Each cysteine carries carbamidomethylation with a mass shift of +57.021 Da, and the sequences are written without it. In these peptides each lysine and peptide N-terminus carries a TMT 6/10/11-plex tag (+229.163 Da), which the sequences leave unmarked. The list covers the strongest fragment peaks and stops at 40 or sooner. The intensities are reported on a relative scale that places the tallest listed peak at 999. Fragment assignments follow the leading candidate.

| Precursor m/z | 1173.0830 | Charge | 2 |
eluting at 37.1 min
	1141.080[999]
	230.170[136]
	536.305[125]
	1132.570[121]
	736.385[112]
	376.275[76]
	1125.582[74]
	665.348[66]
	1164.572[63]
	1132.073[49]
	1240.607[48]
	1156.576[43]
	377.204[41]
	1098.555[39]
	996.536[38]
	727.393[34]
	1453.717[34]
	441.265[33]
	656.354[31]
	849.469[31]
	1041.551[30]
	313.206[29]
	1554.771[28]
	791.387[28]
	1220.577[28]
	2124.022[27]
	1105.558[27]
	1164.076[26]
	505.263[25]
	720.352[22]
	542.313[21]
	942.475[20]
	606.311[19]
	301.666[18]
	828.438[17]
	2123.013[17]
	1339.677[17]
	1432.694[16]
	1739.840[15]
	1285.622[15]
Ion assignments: 230.170 intact tag; 376.275 y1; 377.204 b1; 441.265 b2-CH4SO; 505.263 b2; 536.305 y2; 542.313 b3-CH4SO; 606.311 b3; 656.354 b4-CH4SO; 665.348 y3; 720.352 b4; 727.393 b5-CH4SO; 736.385 y4; 791.387 b5; 828.438 b6-CH4SO; 849.469 y5; 996.536 y6; 1041.551 b8-CH4SO; 1105.558 b8; 1125.582 y7; 1141.080 prec-CH4SO²⁺; 1156.576 b9-CH4SO; 1164.076 prec-H2O²⁺; 1164.572 prec-NH3²⁺; 1220.577 b9; 1240.607 y8; 1285.622 b10-CH4SO; 1339.677 y9; 1432.694 b11-CH4SO; 1453.717 y10; 1554.771 y11; 1739.840 y13
First choice: M(ox)QTNATNVDEFIAECK (firm, 99%)
Theoretical neutral mass: 2344.1445 Da
Share of listed intensity explained: 88%
Backbone bonds with an ion: 15 of 15
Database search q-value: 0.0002
From protein: Tetratricopeptide repeat protein (DQK91_19610, A0A6P1ZFD9)
Position in protein: 1-16
Taxon: Oceanidesulfovibrio marinus
Measured neutral mass: 2344.151 Da

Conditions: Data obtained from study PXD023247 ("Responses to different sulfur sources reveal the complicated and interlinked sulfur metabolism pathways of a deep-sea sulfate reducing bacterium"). The sample under study is from Oceanidesulfovibrio marinus. Sample conditions: run type: fraction series; strain: CS1; material: cells. The digest was prepared with trypsin. The measurements used Q Exactive Plus as the mass spectrometer and HCD for fragmentation.